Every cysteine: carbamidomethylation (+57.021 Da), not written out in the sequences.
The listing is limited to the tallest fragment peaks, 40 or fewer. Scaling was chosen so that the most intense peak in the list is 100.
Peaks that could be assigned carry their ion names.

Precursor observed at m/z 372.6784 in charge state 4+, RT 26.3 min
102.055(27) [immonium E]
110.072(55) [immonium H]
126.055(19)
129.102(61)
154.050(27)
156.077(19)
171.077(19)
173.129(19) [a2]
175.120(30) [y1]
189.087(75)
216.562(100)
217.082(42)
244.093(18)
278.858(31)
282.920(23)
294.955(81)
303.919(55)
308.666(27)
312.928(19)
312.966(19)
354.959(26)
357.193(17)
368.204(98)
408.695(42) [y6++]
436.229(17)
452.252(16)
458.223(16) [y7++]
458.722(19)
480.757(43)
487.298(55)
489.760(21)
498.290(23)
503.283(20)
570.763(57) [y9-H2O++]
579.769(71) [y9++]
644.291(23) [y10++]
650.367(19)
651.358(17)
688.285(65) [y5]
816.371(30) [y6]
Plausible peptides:
#1 LSEENVKSECHR (almost certain)
Formula: C59H98N20O23S | Matched intensity: 30% | Backbone bonds with an ion: 6 of 11 | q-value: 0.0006 | Protein match: Transport and Golgi organization protein 1 homolog (Mia3, Q8BI84) | Residues: 1364-1375 | Organism: Mus musculus

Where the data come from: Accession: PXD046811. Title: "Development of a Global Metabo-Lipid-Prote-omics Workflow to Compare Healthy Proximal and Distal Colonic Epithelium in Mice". The sample analysed here came from Mus musculus. Experimental condition: genotype: wild type; health: healthy. Digestion: trypsin. Fragment spectra were generated by HCD and measured on Q Exactive HF-X.